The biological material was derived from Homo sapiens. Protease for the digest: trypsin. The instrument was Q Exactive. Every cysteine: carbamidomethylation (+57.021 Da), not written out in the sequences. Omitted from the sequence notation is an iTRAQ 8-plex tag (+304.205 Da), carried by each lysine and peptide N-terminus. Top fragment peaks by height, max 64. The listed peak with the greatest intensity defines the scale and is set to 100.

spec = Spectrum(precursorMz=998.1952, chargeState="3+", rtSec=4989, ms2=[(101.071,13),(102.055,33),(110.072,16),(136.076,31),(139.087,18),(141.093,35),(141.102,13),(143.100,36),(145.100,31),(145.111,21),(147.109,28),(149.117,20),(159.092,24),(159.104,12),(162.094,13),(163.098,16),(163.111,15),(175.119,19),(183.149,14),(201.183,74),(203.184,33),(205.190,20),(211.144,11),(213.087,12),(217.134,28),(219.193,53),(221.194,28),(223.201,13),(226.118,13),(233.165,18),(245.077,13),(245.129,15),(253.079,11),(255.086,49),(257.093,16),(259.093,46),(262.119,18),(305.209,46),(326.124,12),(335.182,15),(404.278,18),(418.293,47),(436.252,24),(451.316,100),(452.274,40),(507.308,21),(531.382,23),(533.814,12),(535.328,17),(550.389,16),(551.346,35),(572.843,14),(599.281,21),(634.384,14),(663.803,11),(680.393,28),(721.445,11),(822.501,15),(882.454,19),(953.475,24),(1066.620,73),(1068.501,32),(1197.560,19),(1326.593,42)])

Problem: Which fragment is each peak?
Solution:
y(1)	451.316
y(2)	550.389
y(4)	721.445
y(5)	822.501
y(7)	1066.620
y(7)(2+)	533.814
b(1)	452.274
b(2)	551.346
b(3)	680.393
b(5)	882.454
b(6)	953.475
b(7)	1068.501
b(8)	1197.560
b(9)	1326.593
imm E	102.055
intact tag	305.209

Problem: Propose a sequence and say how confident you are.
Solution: FVESDADEELLFNIPFTGNVK
Reliability: 99%
Not ruled out: none in contention

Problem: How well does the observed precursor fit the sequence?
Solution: The calculated m/z equals 998.1970; accordingly, the error equals -1.8 ppm.